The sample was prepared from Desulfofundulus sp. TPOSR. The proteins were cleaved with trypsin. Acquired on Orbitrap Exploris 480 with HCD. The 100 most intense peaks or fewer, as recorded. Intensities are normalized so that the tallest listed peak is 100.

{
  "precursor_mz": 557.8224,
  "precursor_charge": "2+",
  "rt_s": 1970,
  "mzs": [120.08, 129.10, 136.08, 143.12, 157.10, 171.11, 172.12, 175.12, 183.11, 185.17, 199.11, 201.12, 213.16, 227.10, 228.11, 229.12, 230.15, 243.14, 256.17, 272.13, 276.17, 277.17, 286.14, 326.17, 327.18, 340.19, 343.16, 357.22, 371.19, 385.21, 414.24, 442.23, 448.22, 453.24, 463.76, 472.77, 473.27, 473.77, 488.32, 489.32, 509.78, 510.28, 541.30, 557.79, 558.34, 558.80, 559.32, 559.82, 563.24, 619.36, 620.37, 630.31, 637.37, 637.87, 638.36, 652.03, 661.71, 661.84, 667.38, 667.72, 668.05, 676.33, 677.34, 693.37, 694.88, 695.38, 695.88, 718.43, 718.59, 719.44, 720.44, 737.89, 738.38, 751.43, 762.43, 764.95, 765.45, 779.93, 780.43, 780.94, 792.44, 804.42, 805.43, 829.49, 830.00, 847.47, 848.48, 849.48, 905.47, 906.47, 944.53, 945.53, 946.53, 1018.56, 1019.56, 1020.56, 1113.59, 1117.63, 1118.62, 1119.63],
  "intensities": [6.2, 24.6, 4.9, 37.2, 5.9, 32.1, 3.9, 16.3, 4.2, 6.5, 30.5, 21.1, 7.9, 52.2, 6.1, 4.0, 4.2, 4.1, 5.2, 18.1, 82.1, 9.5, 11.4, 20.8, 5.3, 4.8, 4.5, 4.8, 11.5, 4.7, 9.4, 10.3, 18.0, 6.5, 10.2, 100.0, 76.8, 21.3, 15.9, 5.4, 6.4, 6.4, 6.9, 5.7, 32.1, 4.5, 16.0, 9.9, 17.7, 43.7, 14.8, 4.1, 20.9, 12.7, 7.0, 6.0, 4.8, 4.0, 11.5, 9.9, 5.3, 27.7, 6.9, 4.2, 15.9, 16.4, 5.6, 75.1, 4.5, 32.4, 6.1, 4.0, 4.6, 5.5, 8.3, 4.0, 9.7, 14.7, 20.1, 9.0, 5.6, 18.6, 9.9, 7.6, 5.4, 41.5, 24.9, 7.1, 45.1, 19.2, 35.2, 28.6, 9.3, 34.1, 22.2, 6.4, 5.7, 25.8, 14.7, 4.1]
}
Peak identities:
y1	175.12
y4	488.32
y5	619.36
y6	718.43
y7	847.47
y8	944.53
y8++	472.77
b2	171.11
y8-H2O++	463.76
a2	143.12
PEV internal	326.17
b2 iso1	172.12
PEV internal iso1	327.18
y8++ iso1	473.27
y8++ iso2	473.77
y4 iso1	489.32
y5 iso1	620.37
y6 iso1	719.44
y6 iso2	720.44
y7 iso1	848.48
y7 iso2	849.48
y8 iso1	945.53
y8 iso2	946.53
Candidate: VAPEVMSILR
P(correct): 99%
Matched intensity: 41% | Precursor neutral mass: 1113.630 Da
Likely also present: LGLDGVVLTKLDGDTR, charge 3, m/z 557.98; its peaks: y2 276.17, y4 448.22, y5 563.24, y6 676.33, y7 804.42, y8 905.47, y9 1018.56, y10 1117.63